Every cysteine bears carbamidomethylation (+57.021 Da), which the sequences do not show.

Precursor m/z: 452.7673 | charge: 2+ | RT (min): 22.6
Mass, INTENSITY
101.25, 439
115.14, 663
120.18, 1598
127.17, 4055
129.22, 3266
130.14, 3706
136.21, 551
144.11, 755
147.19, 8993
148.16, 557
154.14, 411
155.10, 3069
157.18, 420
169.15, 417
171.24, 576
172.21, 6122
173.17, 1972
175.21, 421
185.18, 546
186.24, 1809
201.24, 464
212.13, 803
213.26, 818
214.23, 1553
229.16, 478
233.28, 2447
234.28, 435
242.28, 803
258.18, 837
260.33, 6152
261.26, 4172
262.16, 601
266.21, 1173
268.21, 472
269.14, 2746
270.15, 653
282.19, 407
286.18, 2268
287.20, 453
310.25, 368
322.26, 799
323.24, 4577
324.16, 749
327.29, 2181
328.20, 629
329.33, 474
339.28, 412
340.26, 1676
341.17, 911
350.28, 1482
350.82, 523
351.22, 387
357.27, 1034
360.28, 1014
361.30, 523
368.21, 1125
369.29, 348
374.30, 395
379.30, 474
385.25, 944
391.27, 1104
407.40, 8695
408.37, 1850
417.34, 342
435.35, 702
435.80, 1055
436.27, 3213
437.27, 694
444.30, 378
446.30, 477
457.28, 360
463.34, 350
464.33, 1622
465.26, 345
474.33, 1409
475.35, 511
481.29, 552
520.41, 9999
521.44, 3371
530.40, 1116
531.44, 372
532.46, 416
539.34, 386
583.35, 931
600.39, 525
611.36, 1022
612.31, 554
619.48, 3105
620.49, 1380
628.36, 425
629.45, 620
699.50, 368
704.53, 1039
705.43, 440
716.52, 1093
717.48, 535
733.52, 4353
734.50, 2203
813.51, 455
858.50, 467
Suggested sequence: GNNVLFIK (secure)
Mods: none
Elemental formula: C42H69N11O11
Share of listed intensity explained: 56%
Bonds covered: 6 of 7
Order not shown by the fragments: G1-N2
Assigned peaks: y4 520.41; y1 147.19; y3 407.40; y2 260.33; b2 172.21; y6 733.52; y1-NH3 130.14; y4 M+1 521.44; y1-H2O 129.22; y5 619.48; b2-NH3 155.10; b3-NH3 269.14; b3 286.18; y6 M+1 734.50; y3 M+1 408.37; immonium F 120.18; y5 M+1 620.49; b4-NH3 368.21; y6-NH3 716.52; a4 357.27; b4 385.25; a3 258.18; y2-H2O 242.28; a2 144.11; b5-NH3 481.29; y6-NH3 M+1 717.48; b3-H2O 268.21; b6-NH3 628.36; b2-H2O 154.14; b4-NH3 M+1 369.29

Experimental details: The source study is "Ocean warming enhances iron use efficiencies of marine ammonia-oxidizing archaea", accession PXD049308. Sample organism: Nitrosopumilus maritimus SCM1. Sample conditions: strain: SCM1; material: whole cells; medium: trace metal clean medium with 1 mM ammonia. Protease for the digest: trypsin. Instrument: Orbitrap Fusion. MS2 resolution: low (0.5 m/z tolerance).